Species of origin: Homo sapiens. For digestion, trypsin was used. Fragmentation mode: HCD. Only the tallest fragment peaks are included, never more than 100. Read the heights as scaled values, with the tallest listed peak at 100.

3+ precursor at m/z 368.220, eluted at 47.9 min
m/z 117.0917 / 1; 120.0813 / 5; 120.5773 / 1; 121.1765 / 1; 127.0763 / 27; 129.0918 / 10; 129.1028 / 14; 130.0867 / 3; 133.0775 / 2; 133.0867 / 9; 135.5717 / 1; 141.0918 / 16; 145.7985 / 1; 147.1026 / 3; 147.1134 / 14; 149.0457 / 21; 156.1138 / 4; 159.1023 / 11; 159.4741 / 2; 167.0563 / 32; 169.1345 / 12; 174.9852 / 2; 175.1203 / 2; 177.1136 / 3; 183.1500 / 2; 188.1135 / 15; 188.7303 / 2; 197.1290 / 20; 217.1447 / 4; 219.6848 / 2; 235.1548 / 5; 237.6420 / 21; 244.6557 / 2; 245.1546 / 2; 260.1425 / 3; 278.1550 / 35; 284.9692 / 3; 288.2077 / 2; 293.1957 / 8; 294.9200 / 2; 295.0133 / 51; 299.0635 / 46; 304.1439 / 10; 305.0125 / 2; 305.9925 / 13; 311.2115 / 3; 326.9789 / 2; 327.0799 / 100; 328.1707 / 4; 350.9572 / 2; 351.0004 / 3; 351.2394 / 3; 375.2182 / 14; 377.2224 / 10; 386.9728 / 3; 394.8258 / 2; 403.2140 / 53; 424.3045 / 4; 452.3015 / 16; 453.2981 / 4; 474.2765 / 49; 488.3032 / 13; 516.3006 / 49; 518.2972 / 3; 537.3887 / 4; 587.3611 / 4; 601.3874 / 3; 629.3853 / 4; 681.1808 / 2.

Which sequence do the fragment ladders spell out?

Taking the precursor at m/z 368.220 with its charge of 3+, we get a neutral mass of 1101.638 Da.

y series, reading in from the C-terminus, initial value water plus a proton (19.018):
y1 147.1134: +128.0956 = K
y2 278.1550: +131.0416 = M
y3 377.2224: +99.0674 = V
y4 474.2765: +97.0541 = P
y5 587.3611: +113.0846 = L/I
Beyond the last y ion, up to the whole peptide (MH+): 515.28 = an unread stretch

Series: b; read from: N-terminus; start: a proton (1.007):
b2 304.1439: +303.1366 = maybe M(+15.99) + R; order not shown
b3 403.2140: +99.0701 = V
b4 516.3006: +113.0866 = L/I
b5 629.3853: +113.0847 = L/I

From these steps alone: [303.1366 Da]VLLPVMK. L is written for L/I.

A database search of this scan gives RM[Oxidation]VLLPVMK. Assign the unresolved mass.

303.1366 = RM[Oxidation] (calculated 303.137)
Total: 1101.640 Da calculated, 1101.638 Da from the precursor.

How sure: 90%
Labelled peaks:
- 147.1134: y1+
- 278.1550: y2+
- 377.2224: y3+
- 474.2765: y4+
- 237.6420: y4++
- 587.3611: y5+
- 304.1439: b2+
- 403.2140: b3+
- 516.3006: b4+
- 629.3853: b5+
- 129.1028: y1-H2O+
- 130.0867: y1-NH3+
- 260.1425: y2-H2O+
- 452.3015: b4-CH4SO+
- 375.2182: a3+
- 488.3032: a4+
- 601.3874: a5+
- 328.1707: internal PVM